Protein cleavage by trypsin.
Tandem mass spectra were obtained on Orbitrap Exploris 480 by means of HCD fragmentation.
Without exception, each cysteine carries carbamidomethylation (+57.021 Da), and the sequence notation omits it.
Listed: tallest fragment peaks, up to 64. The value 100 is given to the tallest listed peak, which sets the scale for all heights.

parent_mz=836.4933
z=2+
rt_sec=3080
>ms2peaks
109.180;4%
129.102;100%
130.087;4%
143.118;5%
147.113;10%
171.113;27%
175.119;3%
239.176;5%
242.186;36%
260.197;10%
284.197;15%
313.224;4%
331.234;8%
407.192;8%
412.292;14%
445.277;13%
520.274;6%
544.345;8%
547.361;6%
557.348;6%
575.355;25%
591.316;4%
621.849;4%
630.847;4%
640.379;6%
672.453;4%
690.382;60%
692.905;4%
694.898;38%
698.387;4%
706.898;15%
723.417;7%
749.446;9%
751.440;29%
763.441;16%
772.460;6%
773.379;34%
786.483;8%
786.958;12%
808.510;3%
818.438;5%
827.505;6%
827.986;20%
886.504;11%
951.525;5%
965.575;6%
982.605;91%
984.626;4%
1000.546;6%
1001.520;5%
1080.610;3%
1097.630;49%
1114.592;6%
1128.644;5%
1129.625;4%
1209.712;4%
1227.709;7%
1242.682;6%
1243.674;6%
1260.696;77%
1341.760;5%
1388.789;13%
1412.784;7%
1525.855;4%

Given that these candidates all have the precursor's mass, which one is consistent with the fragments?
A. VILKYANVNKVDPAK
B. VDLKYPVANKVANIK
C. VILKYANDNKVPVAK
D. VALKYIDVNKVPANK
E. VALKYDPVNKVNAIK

E (VALKYDPVNKVNAIK). b and y ions that find a matching peak: 4 for A, 15 for B, 4 for C, 14 for D and 27 for E.

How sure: firm, 99%
Marked peaks: y1-H2O+ = 129.102, y1-NH3+ = 130.087, a2+ = 143.118, y1+ = 147.113, b2+ = 171.113, y2-H2O+ = 242.186, y2+ = 260.197, b3+ = 284.197, y3-H2O+ = 313.224, y3+ = 331.234, internal KYD = 407.192, b4+ = 412.292, y4+ = 445.277, internal LKYD = 520.274, y5+ = 544.345, a5+ = 547.361, b5-H2O+ = 557.348, b5+ = 575.355, y11-H2O++ = 621.849, y11++ = 630.847, b6+ = 690.382, y12++ = 694.898, b13-NH3++ = 698.387, b13++ = 706.898, y13++ = 751.440, b14++ = 763.441, y7+ = 786.483, y14++ = 786.958, prec-NH3++ = 827.986, b8+ = 886.504, y9-NH3+ = 965.575, y9+ = 982.605, b9+ = 1000.546, y10-NH3+ = 1080.610, y10+ = 1097.630, b10+ = 1128.644, b11+ = 1227.709, y11-H2O+ = 1242.682, y11-NH3+ = 1243.674, y11+ = 1260.696, b12+ = 1341.760, y12+ = 1388.789, b13+ = 1412.784